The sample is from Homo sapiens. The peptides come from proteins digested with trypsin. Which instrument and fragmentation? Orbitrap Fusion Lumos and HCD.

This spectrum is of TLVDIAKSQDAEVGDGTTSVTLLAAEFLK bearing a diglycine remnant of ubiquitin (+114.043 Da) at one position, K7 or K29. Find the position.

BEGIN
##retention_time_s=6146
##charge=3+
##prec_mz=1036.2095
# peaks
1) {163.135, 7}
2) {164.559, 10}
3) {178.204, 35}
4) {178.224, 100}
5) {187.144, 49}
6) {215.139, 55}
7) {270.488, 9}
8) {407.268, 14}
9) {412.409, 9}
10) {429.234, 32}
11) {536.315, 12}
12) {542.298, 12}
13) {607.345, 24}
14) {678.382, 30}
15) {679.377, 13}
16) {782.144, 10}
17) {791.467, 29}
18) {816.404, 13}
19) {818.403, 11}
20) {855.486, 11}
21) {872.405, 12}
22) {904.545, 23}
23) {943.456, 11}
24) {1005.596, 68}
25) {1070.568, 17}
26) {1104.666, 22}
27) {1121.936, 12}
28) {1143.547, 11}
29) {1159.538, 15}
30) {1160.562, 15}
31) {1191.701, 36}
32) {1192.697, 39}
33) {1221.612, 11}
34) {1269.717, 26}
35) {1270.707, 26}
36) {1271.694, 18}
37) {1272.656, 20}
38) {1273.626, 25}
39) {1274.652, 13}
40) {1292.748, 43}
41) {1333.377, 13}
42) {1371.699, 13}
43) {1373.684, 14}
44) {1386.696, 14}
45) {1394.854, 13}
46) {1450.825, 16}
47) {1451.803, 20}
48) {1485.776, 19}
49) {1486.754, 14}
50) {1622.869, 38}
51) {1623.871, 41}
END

Modified at K7: TLVDIAK[GG]SQDAEVGDGTTSVTLLAAEFLK. Modification at K7 explains y(9) at 1005.596, y(12) at 1292.748 and y(16) at 1622.869; modification at K29 does not.

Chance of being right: 0.99
Assignments: 407.268 [y(3)], 536.315 [y(4)], 607.345 [y(5)], 678.382 [y(6)], 791.467 [y(7)], 904.545 [y(8)], 1005.596 [y(9)], 1104.666 [y(10)], 1191.701 [y(11)], 1292.748 [y(12)], 1450.825 [y(14)], 1622.869 [y(16)], 215.139 [b(2)], 429.234 [b(4)], 855.486 [b(7)], 1274.652 [y(24)-17^2], 187.144 [a(2)], 1192.697 [y(11) M+1], 1623.871 [y(16) M+1]